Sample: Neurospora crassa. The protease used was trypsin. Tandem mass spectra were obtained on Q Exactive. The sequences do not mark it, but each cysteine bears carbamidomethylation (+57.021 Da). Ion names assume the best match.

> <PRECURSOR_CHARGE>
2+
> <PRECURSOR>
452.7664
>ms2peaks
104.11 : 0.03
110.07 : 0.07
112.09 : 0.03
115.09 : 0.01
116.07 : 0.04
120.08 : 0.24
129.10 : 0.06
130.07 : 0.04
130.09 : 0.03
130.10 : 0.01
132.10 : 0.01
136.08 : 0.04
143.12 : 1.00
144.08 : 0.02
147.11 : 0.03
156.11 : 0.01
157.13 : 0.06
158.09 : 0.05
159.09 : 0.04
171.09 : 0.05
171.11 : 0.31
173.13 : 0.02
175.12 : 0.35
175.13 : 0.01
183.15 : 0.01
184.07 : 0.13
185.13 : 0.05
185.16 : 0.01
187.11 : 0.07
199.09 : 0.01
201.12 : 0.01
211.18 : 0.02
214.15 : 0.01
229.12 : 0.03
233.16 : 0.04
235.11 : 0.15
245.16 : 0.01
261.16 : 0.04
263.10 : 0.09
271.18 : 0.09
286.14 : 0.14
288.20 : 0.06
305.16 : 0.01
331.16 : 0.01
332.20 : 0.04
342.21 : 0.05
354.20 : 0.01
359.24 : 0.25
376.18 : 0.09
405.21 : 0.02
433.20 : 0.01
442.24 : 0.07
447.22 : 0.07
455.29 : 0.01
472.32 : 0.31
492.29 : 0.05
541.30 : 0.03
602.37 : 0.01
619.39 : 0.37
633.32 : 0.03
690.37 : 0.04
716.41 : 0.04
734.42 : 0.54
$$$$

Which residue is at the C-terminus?
Arginine (R)

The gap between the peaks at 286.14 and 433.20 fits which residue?
The peaks are 147.06 apart, matching phenylalanine (F) with residue mass 147.07.

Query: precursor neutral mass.
The neutral mass is 903.518 Da, from (m/z − 1.00728) × 2.

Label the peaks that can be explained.
- 175.12: y1+
- 288.20: y2+
- 359.24: y3+
- 472.32: y4+
- 619.39: y5+
- 734.42: y6+
- 171.11: b2+
- 286.14: b3+
- 433.20: b4+
- 158.09: y1-NH3+
- 271.18: y2-NH3+
- 342.21: y3-NH3+
- 455.29: y4-NH3+
- 602.37: y5-NH3+
- 716.41: y6-H2O+
- 143.12: a2+
- 405.21: a4+
- 157.13: int. LA-CO
- 185.13: int. LA
- 201.12: int. LD-CO
- 229.12: int. LD
- 233.16: int. FL-CO
- 235.11: int. DF-CO
- 261.16: int. FL
- 263.10: int. DF
- 332.20: int. FLA
- 376.18: int. LDF
- 447.22: int. DFLA
- 112.09: imm. R-NH3
- 120.08: imm. F

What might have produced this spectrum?
GLDFLAIR
Confidence: very high

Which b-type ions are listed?
b2, b3 and b4.

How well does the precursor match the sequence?
The calculated m/z is 452.7662, so the error is +0.5 ppm.